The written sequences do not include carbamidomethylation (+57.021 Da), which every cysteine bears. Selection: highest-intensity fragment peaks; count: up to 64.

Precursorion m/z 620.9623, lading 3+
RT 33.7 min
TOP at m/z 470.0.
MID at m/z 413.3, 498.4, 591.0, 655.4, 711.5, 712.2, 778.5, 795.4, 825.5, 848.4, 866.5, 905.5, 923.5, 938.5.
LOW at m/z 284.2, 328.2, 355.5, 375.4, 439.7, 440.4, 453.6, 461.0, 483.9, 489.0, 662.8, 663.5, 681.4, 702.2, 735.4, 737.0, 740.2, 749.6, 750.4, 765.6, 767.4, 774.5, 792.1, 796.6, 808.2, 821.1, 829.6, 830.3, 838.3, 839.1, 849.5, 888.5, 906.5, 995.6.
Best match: VGP[Oxidation]P[Oxidation]GPSGNAGP[Oxidation]P[Oxidation]GPP[Oxidation]GP[Oxidation]AGK
Match confidence: 35%
Other candidates: VGP[Oxidation]P[Oxidation]GPSGNAGP[Oxidation]P[Oxidation]GP[Oxidation]P[Oxidation]GPAGK (confidence 30%)
Neutral mass: 1859.865 Da
What each peak is (best match): 470.0 y10^2, 923.5 b11, 825.5 y9, 905.5 b11-18, 498.4 y11^2, 938.5 y10, 866.5 b10, 655.4 y7, 711.5 y16^2, 413.3 y9^2, 795.4 b9, 778.5 b9-17, 591.0 y13^2, 681.4 b8, 440.4 b5, 829.6 b19^2, 995.6 y11

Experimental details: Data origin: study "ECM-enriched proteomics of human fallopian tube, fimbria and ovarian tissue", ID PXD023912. Organism: Homo sapiens. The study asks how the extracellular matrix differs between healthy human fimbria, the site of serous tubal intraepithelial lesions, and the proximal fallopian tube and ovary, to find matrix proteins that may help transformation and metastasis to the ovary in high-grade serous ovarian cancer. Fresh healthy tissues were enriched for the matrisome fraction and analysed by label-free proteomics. Sample details: material: fallopian tube (proximal); clinical group: healthy; extract: ECM-enriched fraction. Peptides were produced with trypsin as the protease. Mass spectrometer: Q Exactive. MS2 resolution: low (0.5 m/z tolerance).